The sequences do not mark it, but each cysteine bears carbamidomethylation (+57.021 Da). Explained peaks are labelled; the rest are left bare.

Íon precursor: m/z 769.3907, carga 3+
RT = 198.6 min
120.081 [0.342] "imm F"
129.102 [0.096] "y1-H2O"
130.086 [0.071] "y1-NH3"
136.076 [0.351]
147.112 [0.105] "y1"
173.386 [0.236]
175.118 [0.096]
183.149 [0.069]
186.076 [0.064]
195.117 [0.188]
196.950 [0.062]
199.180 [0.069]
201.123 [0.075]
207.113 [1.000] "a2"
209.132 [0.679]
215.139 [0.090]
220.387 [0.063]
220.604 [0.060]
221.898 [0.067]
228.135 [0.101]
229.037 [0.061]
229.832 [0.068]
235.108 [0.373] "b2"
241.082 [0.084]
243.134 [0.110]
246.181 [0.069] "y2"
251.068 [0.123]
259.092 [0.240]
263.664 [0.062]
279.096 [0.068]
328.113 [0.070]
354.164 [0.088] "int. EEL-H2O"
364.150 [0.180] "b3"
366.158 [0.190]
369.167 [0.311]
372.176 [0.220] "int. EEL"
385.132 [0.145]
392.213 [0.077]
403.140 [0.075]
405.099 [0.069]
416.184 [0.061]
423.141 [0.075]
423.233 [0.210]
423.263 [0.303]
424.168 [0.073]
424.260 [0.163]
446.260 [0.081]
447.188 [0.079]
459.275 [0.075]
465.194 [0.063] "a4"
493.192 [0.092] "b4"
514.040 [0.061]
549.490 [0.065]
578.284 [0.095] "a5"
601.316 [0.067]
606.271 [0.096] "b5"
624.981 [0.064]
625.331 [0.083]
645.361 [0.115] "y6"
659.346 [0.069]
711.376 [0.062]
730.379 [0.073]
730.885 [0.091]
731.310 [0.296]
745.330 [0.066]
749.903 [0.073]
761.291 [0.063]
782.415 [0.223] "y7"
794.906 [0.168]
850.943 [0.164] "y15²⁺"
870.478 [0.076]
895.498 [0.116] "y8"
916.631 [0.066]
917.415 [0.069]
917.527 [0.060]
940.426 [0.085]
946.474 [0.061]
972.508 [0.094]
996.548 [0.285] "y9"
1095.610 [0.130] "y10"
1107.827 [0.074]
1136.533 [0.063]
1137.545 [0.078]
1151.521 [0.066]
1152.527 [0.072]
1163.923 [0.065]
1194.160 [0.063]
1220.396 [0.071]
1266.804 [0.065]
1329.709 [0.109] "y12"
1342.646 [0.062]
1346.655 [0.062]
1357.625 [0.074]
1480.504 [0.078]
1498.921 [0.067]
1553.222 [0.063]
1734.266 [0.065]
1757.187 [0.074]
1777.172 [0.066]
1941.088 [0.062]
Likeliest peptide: SFEELLEESFVTIHNGEVVK
Assignment confidence: 0.99
Runners-up: none close
Formula: C104H160N24O35; Precursor error: +1.1 ppm; Intensity explained: 33%; Order not fixed by the main ion series: S1-F2, L6-E8, S9-F10, N15-V18

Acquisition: Sample conditions: organism: human gut microbiota; material: fecal microbes (stool). The protease used was trypsin. The mass spectrometer used was Orbitrap Fusion, with HCD as the fragmentation method.